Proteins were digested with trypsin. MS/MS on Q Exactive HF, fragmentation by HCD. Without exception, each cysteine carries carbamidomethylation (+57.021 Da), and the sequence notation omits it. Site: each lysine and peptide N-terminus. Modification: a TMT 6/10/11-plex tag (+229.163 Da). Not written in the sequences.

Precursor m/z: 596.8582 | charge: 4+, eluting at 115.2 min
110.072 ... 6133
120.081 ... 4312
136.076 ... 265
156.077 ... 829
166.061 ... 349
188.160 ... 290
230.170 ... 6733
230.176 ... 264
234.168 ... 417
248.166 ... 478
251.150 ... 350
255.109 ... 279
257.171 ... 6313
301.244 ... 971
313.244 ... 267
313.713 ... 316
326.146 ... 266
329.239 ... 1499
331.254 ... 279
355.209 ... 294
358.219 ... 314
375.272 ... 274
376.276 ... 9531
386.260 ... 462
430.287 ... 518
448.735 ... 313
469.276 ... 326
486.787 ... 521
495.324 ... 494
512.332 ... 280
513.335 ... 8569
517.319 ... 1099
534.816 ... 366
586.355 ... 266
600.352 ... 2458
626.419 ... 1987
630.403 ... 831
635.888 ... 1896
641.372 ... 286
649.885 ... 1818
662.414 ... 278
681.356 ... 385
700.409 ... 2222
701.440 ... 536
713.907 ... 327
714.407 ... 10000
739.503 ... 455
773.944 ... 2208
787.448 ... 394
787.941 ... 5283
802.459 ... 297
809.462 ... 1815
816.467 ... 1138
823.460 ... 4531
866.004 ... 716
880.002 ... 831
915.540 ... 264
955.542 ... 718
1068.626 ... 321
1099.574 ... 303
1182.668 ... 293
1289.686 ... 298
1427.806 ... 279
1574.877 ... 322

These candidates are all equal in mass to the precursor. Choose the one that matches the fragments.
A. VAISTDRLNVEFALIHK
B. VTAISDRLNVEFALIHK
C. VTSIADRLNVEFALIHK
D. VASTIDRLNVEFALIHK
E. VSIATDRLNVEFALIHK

VTSIADRLNVEFALIHK, option C. The counts of b and y ions that match are 18 for A, 19 for B, 21 for C, 18 for D and 18 for E.

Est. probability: 99%
Fragment assignments:
- imm. H, 110.072
- imm. F, 120.081
- whole tag, 230.170
- int. IH, 251.150
- y2 2+, 257.171
- a1, 301.244
- y3 2+, 313.713
- b1, 329.239
- y1, 376.276
- b2, 430.287
- b7 2+, 486.787
- y2-H2O, 495.324
- y2, 513.335
- b3, 517.319
- b8-NH3 2+, 534.816
- b9 2+, 600.352
- y3, 626.419
- b4, 630.403
- b10-NH3 2+, 641.372
- b10 2+, 649.885
- b5, 701.440
- b11 2+, 714.407
- y4, 739.503
- b12 2+, 787.941
- b6, 816.467
- b13 2+, 823.460
- b14 2+, 880.002
- b7-NH3, 955.542
- b8-NH3, 1068.626
- b9-NH3, 1182.668
- b11, 1427.806
- b12, 1574.877